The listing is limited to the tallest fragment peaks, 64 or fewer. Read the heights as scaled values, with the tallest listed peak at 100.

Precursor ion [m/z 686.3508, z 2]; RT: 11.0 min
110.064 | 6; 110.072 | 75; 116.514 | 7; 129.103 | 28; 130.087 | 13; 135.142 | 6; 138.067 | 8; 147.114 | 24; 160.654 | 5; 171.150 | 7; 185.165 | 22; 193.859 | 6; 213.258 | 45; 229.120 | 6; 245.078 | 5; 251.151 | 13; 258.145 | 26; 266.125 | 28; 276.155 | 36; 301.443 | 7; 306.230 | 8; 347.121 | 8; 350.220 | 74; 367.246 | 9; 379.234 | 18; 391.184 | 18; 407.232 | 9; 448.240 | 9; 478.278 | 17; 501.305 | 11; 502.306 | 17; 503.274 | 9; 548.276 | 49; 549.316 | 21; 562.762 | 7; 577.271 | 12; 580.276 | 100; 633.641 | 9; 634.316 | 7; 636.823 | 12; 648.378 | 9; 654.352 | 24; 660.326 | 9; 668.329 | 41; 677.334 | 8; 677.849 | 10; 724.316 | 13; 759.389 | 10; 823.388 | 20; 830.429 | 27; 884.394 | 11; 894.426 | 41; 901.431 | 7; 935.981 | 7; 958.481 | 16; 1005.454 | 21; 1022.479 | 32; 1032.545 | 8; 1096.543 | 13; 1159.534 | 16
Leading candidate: VLHQAVM(ox)SVDEK [confident, 99%]
Monoisotopic mass: 1370.6864 Da | Precursor error: +0.5 ppm | Residues the ladder does not order: S8-V9
Interpreted peaks:
- y1, 147.114
- y2, 276.155
- y3, 391.184
- y5, 577.271
- y6, 724.316
- y7, 823.388
- y8, 894.426
- y9, 1022.479
- y10, 1159.534
- y10 2+, 580.276
- y11 2+, 636.823
- b3, 350.220
- b4, 478.278
- b5, 549.316
- b6, 648.378
- b10, 1096.543
- y1-H2O, 129.103
- y1-NH3, 130.087
- y2-H2O, 258.145
- y7-CH4SO, 759.389
- y8-CH4SO, 830.429
- y9-CH4SO, 958.481
- y9-NH3, 1005.454
- y10-CH4SO 2+, 548.276
- b10-CH4SO, 1032.545
- a2, 185.165
- precursor-CH4SO 2+, 654.352
- precursor-H2O 2+, 677.334
- precursor-NH3 2+, 677.849
- internal DE, 245.078
- internal LH, 251.151
- internal HQ, 266.125
- imm(H), 110.072

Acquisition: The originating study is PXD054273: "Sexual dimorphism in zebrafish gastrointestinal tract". The origin of the sample is Danio rerio. The sample: material: gastrointestinal tract. Peptides were produced with trypsin as the protease. Peptides were fragmented with HCD and the spectra were recorded on Q Exactive HF.